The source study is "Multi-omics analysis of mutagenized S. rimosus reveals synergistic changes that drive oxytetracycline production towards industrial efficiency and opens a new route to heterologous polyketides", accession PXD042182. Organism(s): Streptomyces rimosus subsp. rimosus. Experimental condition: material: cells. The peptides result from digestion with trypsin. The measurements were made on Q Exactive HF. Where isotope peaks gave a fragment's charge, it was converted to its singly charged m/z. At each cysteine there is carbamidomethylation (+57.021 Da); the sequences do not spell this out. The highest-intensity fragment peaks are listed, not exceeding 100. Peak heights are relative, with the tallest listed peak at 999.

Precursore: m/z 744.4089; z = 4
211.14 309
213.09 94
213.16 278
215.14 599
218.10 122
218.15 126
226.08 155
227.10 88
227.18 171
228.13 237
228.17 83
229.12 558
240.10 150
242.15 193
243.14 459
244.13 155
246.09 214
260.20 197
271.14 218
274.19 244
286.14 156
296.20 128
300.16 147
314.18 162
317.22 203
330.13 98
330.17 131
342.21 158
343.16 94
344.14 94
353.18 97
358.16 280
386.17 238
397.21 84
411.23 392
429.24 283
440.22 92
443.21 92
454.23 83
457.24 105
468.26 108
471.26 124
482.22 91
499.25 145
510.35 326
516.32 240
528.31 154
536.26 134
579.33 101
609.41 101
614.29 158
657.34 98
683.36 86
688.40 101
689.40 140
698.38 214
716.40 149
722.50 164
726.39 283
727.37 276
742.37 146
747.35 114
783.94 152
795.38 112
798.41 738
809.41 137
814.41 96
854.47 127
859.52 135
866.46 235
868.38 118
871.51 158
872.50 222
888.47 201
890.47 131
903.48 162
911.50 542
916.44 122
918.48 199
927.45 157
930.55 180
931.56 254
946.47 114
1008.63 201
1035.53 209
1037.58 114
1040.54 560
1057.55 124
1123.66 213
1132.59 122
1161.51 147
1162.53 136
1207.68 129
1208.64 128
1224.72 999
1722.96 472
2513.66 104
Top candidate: ALLEQGADIEIVGVNDLTDNATLVHLLK (90%)
Modified residues: none
Calculated monoisotopic mass: 2973.6023 Da
Share of listed intensity explained: 31%
Species: Streptomyces rimosus
Neutral mass: 2973.606 Da
Order not fixed by the main ion series: A1-D8, I11-V12, G13-V14, N15-L17, N20-T22, H25-L26, L27-K28
Ion assignments: [(260.20, "y2"), (510.35, "y4"), (609.41, "y5"), (722.50, "y6"), (1008.63, "y9"), (1123.66, "y10"), (1224.72, "y11"), (783.94, "y14^2"), (1722.96, "y16"), (798.41, "b8"), (911.50, "b9"), (1040.54, "b10"), (1207.68, "y11-17"), (271.14, "internal GVN"), (300.16, "internal ADI"), (342.21, "internal EIV"), (343.16, "internal NDL"), (358.16, "internal DIE"), (386.17, "internal EQGA")]